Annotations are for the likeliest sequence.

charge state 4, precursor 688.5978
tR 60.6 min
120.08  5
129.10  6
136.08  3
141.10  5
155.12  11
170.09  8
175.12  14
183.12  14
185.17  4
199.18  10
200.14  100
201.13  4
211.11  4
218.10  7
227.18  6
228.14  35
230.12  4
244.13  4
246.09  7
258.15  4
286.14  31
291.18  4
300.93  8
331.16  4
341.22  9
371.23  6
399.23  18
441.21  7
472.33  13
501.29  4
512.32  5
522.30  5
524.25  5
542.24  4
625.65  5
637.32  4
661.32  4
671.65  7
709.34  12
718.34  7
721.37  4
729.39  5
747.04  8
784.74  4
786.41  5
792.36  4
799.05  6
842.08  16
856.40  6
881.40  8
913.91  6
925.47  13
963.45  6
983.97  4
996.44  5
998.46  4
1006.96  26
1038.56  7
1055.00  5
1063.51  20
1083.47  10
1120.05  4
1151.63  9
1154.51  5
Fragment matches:
120.08	F immonium
136.08	Y immonium
175.12	y(1)
183.12	internal-IS-H2O
199.18	internal-II-CO
200.14	a(2)
201.13	internal-IS
211.11	b(2)-NH3
227.18	internal-II
228.14	b(2)
244.13	internal-DK
286.14	internal-IGD
331.16	y(5)(2+)
399.23	internal-IGDI
441.21	y(7)(2+)
524.25	y(4)
542.24	y(9)(2+)
661.32	y(5)
671.65	y(18)(3+)
709.34	y(19)(3+)
718.34	y(6)
747.04	y(20)(3+)
784.74	y(21)(3+)
792.36	y(14)(2+)
842.08	y(23)(3+)
856.40	y(15)(2+)
881.40	y(7)
913.91	y(16)(2+)
963.45	y(17)(2+)
996.44	y(8)
998.46	y(18)-NH3(2+)
1006.96	y(18)(2+)
1055.00	y(19)-NH3(2+)
1063.51	y(19)(2+)
1083.47	y(9)
1120.05	y(20)(2+)
1154.51	y(10)
Call: NIGDIIISVDKTAEQASDYGHSFDR
Confidence: 0.99
Could also be: none
Modifications: none
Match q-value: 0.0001
Source protein: Endoribonuclease YbeY (ybeY, A0AAW9JR40)
Residues: 92-116
Species: Carnobacterium maltaromaticum
Measured neutral mass: 2750.362 Da

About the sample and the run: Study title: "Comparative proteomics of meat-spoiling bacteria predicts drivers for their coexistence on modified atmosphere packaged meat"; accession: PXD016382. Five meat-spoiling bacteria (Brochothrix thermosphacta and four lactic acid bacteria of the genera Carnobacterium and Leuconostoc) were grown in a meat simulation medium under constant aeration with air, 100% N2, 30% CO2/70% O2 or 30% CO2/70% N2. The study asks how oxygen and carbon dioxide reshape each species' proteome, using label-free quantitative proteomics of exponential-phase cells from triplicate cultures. The digestion used trypsin. Instrument = Q Exactive HF-X; fragmentation = HCD.